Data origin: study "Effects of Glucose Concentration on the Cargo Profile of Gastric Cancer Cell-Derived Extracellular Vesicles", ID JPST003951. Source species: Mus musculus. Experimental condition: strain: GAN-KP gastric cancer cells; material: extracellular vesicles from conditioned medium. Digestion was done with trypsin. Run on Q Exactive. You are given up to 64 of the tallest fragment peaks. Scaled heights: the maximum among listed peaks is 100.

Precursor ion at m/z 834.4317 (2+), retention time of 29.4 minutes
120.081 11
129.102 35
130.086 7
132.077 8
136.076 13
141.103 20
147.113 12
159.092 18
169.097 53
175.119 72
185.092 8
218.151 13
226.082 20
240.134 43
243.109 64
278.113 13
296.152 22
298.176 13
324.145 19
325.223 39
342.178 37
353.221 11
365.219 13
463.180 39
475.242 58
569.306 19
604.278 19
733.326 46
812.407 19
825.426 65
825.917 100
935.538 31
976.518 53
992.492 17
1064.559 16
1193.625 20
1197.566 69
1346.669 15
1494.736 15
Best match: APALTPIRDEEWNR
ID confidence: high
Modifications: none
Mass error: +3.7 ppm
Bonds covered: 7 of 13
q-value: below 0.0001
Species: Mus musculus
Fragment ions:
141.103 a2
159.092 Imm-W
169.097 b2
175.119 y1
240.134 b3
325.223 a4
353.221 b4
475.242 y3
604.278 y4
733.326 y5
825.426 parent-H2O²⁺
825.917 parent-NH3²⁺
935.538 b9
1064.559 b10
1193.625 b11
1197.566 y9-NH3